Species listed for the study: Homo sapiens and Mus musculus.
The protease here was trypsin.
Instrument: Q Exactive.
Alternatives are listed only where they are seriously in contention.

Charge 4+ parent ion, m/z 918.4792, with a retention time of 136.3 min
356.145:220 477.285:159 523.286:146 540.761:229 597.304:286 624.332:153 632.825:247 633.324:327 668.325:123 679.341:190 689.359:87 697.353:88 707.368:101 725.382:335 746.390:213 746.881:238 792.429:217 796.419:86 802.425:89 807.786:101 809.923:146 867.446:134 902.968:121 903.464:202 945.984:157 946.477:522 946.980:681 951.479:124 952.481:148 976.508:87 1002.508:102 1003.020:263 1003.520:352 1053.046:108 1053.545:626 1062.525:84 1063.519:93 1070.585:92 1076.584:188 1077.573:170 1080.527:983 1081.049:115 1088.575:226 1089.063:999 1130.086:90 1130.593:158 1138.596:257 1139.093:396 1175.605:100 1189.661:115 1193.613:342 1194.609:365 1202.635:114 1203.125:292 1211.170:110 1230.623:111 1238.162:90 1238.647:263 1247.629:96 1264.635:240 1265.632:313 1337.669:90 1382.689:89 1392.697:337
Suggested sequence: QSKPVTTPEEIAQVATISAN[+0.9840]GDKDIGNIISDAMKK (weak); or QSKPVTTPEEIAQVATISANGDKDIGNIISDAMKK isolated at M+1 (very weak); or Q[+0.9840]SKPVTTPEEIAQVATISANGDKDIGNIISDAMKK (very weak)
From protein: 60 kDa heat shock protein, mitochondrial (Hspd1, P63038)
Protein positions: 158-192
Assignments (best match):
356.145 → internal-PEE
477.285 → y4
523.286 → b5-17
540.761 → b10-17^2
597.304 → b11-17^2
624.332 → b6-17
632.825 → b12-17^2
633.324 → b12-17^2 iso1
668.325 → internal-PEEIAQ
679.341 → y6
725.382 → b7-17
746.390 → b14-17^2
792.429 → y7
951.479 → b9-17
952.481 → b9-17 iso1
976.508 → b19^2
1053.545 → b21-18^2
1062.525 → b21^2
1076.584 → y10
1077.573 → y31^3
1080.527 → b10-17
1175.605 → b34^3
1189.661 → y11
1193.613 → b11-17
1194.609 → b11-17 iso1
1264.635 → b12-17
1265.632 → b12-17 iso1
1392.697 → b13-17